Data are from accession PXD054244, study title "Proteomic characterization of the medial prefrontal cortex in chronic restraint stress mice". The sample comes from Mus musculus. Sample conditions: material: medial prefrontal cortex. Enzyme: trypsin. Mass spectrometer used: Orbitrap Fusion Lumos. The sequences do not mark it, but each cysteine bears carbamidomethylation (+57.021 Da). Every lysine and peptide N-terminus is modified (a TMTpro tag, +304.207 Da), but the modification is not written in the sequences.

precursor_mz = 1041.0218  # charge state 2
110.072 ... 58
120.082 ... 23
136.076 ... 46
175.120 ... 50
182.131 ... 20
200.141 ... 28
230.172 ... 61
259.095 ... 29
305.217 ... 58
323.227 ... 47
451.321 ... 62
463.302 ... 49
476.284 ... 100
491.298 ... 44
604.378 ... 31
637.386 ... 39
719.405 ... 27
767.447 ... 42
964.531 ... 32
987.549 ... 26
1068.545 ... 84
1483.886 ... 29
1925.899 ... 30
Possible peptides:
- WLYMDSNYLDTLSR 0.90
Mods: only the fixed ones | Formula: C88[13C]7H142N20[15N]2O28S | Share of listed intensity explained: 50% | Bonds covered: 6 of 13 | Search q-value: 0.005 | Residues whose order the peaks leave open: M4-D5, S6-D10, T11-S13
Fragment assignments:
476.28: y4+
1068.55: y9+
305.22: intact tag
175.12: y1+
463.30: a1+
136.08: imm Y
491.30: b1+
767.45: b3+
604.38: b2+